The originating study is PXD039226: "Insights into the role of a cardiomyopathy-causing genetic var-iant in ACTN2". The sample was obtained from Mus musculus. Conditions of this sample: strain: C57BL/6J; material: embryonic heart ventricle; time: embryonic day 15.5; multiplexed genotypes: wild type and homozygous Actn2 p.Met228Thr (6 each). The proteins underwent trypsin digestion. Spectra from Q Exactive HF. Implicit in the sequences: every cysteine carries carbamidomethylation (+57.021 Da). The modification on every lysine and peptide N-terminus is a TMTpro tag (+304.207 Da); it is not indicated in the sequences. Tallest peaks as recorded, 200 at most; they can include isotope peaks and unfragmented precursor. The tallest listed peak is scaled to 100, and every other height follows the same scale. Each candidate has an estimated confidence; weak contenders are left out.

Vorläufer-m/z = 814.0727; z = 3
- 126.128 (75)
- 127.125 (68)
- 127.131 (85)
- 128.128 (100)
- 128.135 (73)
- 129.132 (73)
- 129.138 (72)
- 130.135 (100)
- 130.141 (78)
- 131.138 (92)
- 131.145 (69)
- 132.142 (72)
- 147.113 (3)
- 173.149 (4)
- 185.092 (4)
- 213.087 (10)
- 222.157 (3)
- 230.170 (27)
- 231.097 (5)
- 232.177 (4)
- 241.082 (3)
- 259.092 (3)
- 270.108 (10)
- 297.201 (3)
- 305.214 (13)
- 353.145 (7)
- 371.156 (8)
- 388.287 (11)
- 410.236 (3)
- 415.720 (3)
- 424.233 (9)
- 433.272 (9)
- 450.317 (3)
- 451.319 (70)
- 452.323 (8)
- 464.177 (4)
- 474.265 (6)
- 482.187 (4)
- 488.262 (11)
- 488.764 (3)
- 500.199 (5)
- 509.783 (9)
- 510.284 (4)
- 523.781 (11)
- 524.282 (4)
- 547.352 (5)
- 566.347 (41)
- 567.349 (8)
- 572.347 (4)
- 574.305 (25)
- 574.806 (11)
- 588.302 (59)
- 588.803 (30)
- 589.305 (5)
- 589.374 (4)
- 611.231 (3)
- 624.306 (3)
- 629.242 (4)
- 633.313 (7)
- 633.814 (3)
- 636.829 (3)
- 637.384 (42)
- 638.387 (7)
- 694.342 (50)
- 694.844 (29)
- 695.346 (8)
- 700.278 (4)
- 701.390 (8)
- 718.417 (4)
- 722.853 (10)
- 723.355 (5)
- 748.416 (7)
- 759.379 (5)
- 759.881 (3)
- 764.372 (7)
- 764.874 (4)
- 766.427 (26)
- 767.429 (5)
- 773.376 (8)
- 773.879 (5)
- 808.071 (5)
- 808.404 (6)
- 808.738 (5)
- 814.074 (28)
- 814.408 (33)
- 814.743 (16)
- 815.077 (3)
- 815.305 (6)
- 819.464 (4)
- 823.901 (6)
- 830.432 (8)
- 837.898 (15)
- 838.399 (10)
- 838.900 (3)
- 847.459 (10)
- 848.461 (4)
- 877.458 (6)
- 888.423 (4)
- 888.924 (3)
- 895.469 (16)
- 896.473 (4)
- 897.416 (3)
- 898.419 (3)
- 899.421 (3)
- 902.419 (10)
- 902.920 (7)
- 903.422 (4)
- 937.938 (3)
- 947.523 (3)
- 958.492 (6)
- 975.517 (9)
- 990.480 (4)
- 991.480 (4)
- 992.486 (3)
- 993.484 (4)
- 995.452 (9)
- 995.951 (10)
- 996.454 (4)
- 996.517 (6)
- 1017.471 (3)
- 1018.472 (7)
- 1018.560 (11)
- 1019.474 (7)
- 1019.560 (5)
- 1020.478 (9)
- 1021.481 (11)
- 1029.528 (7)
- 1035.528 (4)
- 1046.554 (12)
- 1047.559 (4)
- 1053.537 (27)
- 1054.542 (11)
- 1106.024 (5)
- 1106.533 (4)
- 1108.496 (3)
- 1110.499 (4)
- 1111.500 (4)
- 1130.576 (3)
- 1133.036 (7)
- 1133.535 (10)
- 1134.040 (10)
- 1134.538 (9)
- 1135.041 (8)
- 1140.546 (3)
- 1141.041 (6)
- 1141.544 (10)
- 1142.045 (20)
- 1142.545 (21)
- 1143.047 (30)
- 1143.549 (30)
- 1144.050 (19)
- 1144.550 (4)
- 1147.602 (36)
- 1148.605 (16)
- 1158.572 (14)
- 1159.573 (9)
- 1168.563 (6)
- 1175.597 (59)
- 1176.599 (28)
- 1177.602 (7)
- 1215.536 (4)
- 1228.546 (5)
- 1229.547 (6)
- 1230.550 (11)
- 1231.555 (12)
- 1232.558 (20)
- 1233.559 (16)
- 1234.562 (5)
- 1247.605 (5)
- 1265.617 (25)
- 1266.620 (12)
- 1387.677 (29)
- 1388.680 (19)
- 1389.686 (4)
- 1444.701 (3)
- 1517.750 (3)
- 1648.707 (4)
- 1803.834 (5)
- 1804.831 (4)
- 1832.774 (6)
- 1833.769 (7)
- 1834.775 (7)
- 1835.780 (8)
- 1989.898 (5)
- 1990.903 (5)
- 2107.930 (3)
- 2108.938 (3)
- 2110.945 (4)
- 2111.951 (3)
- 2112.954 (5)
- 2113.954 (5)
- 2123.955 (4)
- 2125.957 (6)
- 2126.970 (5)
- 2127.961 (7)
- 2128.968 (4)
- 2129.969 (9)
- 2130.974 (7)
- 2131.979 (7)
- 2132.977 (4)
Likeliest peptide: QREEQAEPDGTEEADK (confidence 99%)
Modified residues: only the fixed ones
Elemental formula: C88[13C]14H164N24[15N]4O40
Share of listed intensity explained: 78%
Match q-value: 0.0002
Species: Mus musculus
What each peak is: 126.128 = tag reporter | 127.125 = tag reporter | 127.131 = tag reporter | 128.128 = tag reporter | 128.135 = tag reporter | 129.132 = tag reporter | 129.138 = tag reporter | 130.135 = tag reporter | 130.141 = tag reporter | 131.138 = tag reporter | 131.145 = tag reporter | 132.142 = tag reporter | 185.092 = int PD-CO | 213.087 = int PD | 231.097 = int TE | 241.082 = int EE-H2O | 259.092 = int EE | 270.108 = int PDG | 305.214 = intact tag | 371.156 = int PDGT | 415.720 = b4-NH3(2+) | 424.233 = b4(2+) | 433.272 = b1 | 451.319 = y1 | 452.323 = y1 isotope | 488.262 = b5(2+) | 488.764 = b5(2+) isotope | 500.199 = int PDGTE | 523.781 = b6(2+) | 524.282 = b6(2+) isotope | 566.347 = y2 | 567.349 = y2 isotope | 572.347 = b2-NH3 | 588.302 = b7(2+) | 588.803 = b7(2+) isotope | 589.305 = b7(2+) 2nd isotope | 589.374 = b2 | 624.306 = y9-H2O(2+) | 629.242 = int PDGTEE | 633.313 = y9(2+) | 633.814 = y9(2+) isotope | 636.829 = b8(2+) | 637.384 = y3 | 638.387 = y3 isotope | 694.342 = b9(2+) | 694.844 = b9(2+) isotope | 695.346 = b9(2+) 2nd isotope | 701.390 = b3-NH3 | 718.417 = b3 | 722.853 = b10(2+) | 723.355 = b10(2+) isotope | 748.416 = y4-H2O | 764.372 = b11-H2O(2+) | 764.874 = b11-H2O(2+) isotope | 766.427 = y4 | 767.429 = y4 isotope | 773.376 = b11(2+) | 773.879 = b11(2+) isotope | 808.071 = prec-H2O(3+) | 808.404 = prec-H2O(3+) isotope | 808.738 = prec-H2O(3+) 2nd isotope | 814.074 = prec(3+) | 814.408 = prec(3+) isotope | 814.743 = prec(3+) 2nd isotope | 815.077 = prec(3+) 3rd isotope | 819.464 = a4 | 830.432 = b4-NH3 | 837.898 = b12(2+) | 838.399 = b12(2+) isotope | 838.900 = b12(2+) 2nd isotope | 847.459 = b4 | 848.461 = b4 isotope | 877.458 = y5-H2O | 895.469 = y5 | 896.473 = y5 isotope | 902.419 = b13(2+) | 902.920 = b13(2+) isotope | 903.422 = b13(2+) 2nd isotope | 937.938 = b14(2+) | 947.523 = a5 | 958.492 = b5-NH3 | 975.517 = b5 | 995.452 = b15(2+) | 995.951 = b15(2+) isotope | 996.454 = b15(2+) 2nd isotope | 996.517 = y6 | 1018.560 = a6 | 1019.560 = a6 isotope | 1029.528 = b6-NH3 | 1035.528 = y7-H2O | 1046.554 = b6 | 1047.559 = b6 isotope | 1053.537 = y7 | 1054.542 = y7 isotope | 1147.602 = a7 | 1148.605 = a7 isotope | 1158.572 = b7-NH3 | 1159.573 = b7-NH3 isotope | 1168.563 = y8 | 1175.597 = b7 | 1176.599 = b7 isotope | 1177.602 = b7 2nd isotope | 1247.605 = y9-H2O | 1265.617 = y9 | 1266.620 = y9 isotope | 1387.677 = b9 | 1388.680 = b9 isotope | 1389.686 = b9 2nd isotope | 1444.701 = b10 | 1803.834 = b13 | 1804.831 = b13 isotope | 1989.898 = b15 | 1990.903 = b15 isotope